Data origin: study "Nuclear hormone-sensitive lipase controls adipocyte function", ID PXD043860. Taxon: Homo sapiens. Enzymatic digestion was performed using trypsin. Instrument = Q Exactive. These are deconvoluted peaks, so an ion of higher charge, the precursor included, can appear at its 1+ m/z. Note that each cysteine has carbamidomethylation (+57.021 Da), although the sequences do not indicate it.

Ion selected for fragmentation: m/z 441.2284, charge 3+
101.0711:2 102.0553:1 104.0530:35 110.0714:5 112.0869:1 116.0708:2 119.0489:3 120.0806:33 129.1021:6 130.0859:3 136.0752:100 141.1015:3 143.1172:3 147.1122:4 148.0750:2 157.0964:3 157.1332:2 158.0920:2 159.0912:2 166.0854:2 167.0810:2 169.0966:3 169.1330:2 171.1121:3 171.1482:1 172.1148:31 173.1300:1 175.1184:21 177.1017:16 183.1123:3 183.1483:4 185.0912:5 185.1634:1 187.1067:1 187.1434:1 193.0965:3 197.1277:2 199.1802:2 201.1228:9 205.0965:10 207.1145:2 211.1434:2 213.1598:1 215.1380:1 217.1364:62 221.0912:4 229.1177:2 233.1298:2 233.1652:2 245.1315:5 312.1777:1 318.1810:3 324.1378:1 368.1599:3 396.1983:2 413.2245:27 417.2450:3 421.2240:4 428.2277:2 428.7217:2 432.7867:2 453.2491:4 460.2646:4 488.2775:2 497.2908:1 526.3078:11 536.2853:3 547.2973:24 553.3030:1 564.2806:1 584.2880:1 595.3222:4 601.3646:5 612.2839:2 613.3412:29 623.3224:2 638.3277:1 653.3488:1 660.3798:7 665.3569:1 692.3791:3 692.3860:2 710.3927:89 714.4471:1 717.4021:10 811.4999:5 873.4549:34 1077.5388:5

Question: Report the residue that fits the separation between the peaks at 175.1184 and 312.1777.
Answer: Measured gap 137.0593 versus residue mass 137.0589: a match to histidine (H).

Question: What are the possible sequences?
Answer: MLGFYPSITHR (0.99)

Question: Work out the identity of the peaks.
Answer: 175.1184 is y1 | 312.1777 is y2 | 413.2245 is y3 | 207.1145 is y3(2+) | 526.3078 is y4 | 613.3412 is y5 | 710.3927 is y6 | 873.4549 is y7 | 1077.5388 is y9 | 245.1315 is b2 | 612.2839 is b5 | 158.0920 is y1-NH3 | 396.1983 is y3-NH3 | 692.3860 is y6-H2O | 428.2277 is y7-H2O(2+) | 428.7217 is y7-NH3(2+) | 217.1364 is a2 | 584.2880 is a5 | 143.1172 is internal-LG-CO | 157.0964 is internal-PS-CO | 167.0810 is internal-PS-H2O | 171.1121 is internal-LG | 173.1300 is internal-SI-CO | 177.1017 is internal-GF-CO | 183.1123 is internal-SI-H2O | 185.0912 is internal-PS | 187.1434 is internal-IT-CO | 197.1277 is internal-IT-H2O | 201.1228 is internal-SI | 205.0965 is internal-GF | 215.1380 is internal-IT | 318.1810 is internal-LGF | 368.1599 is internal-GFY | 536.2853 is internal-PSITH | 104.0530 is Imm-M | 110.0714 is Imm-H | 112.0869 is Imm-R-NH3 | 120.0806 is Imm-F | 136.0752 is Imm-Y

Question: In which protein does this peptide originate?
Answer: NADH-ubiquinone oxidoreductase chain 5 (MT-ND5, P03915), residues 525 to 535.